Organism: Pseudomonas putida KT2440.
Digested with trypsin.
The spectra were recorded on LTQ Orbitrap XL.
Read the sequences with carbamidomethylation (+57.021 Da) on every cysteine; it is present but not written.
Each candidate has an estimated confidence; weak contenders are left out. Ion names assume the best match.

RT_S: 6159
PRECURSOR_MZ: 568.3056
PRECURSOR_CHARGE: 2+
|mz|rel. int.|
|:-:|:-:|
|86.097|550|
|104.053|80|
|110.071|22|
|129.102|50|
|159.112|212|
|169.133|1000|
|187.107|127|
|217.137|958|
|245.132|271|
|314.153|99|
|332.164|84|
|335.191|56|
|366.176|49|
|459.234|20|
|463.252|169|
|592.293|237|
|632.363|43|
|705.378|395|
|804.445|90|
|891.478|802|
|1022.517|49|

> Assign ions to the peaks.
335.191 -> y3; 463.252 -> y5; 592.293 -> y6; 705.378 -> y7; 804.445 -> y8; 891.478 -> y9; 1022.517 -> y10; 245.132 -> b2; 332.164 -> b3; 129.102 -> y1-H2O; 314.153 -> b3-H2O; 217.137 -> a2; 159.112 -> internal-SV-CO; 187.107 -> internal-SV; 86.097 -> imm. L/I; 104.053 -> imm. M

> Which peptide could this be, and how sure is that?
LMSVIQ[Deamidated]GATSK - 0.99

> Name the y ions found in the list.
y3, y5, y6, y7, y8, y9 and y10.

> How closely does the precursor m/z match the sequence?
The calculated m/z equals 568.3050; accordingly, the error equals +1.0 ppm.

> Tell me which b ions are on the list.
b2 and b3.

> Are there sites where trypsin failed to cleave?
No missed cleavages.